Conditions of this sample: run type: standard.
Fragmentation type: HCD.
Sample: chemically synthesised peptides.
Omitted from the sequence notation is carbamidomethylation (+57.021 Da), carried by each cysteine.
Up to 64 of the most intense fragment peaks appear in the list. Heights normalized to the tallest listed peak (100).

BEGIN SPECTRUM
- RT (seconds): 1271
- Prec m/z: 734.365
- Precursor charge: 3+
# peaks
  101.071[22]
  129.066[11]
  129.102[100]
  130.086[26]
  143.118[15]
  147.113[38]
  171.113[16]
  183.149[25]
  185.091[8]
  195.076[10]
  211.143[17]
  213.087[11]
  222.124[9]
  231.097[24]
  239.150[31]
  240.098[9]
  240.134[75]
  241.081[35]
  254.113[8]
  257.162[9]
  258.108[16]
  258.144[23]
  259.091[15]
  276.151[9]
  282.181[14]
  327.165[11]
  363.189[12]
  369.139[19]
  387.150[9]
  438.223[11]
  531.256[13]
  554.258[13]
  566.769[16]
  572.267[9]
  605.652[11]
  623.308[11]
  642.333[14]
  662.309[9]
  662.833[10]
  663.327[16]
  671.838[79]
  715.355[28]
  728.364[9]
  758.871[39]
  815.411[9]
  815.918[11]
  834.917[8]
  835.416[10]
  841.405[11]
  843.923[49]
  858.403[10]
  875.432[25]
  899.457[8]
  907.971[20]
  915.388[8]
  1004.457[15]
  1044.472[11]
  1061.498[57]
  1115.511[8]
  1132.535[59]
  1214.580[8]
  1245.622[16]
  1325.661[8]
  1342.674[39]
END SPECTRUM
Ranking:
  EEQKGLSSPLAGEGRAGGNSEK	almost certain, 99%
Modifications: none | Order not fixed by the main ion series: G12-E13, G14-R15, A16-N19
Peak assignments: [(101.071, "Imm-Q"), (129.066, "int. AG"), (129.102, "y1-H2O"), (130.086, "y1-NH3"), (143.118, "int. GL-CO"), (147.113, "y1"), (171.113, "int. GL"), (183.149, "int. PL-CO"), (185.091, "int. SP"), (211.143, "int. PL"), (231.097, "a2"), (240.098, "int. EQ-H2O"), (241.081, "b2-H2O"), (257.162, "int. QK"), (258.108, "int. EQ"), (258.144, "y2-H2O"), (259.091, "b2"), (276.151, "y2"), (282.181, "int. PLA"), (363.189, "y3"), (369.139, "b3-H2O"), (387.150, "b3"), (438.223, "y9^2"), (531.256, "y11^2"), (554.258, "b5-H2O"), (566.769, "y12^2"), (572.267, "b5"), (605.652, "y19^3"), (623.308, "y13^2"), (662.309, "y7"), (662.833, "y14-H2O^2"), (663.327, "y14-NH3^2"), (671.838, "y14^2"), (715.355, "y15^2"), (728.364, "parent-H2O^3"), (758.871, "y16^2"), (815.411, "y17^2"), (815.918, "y17^2+i"), (834.917, "y18-H2O^2"), (835.416, "y18-NH3^2"), (841.405, "b8-H2O"), (843.923, "y18^2"), (858.403, "y9-NH3"), (875.432, "y9"), (899.457, "y19-NH3^2"), (907.971, "y19^2"), (1044.472, "y11-NH3"), (1061.498, "y11"), (1115.511, "y12-NH3"), (1132.535, "y12"), (1245.622, "y13"), (1342.674, "y14")]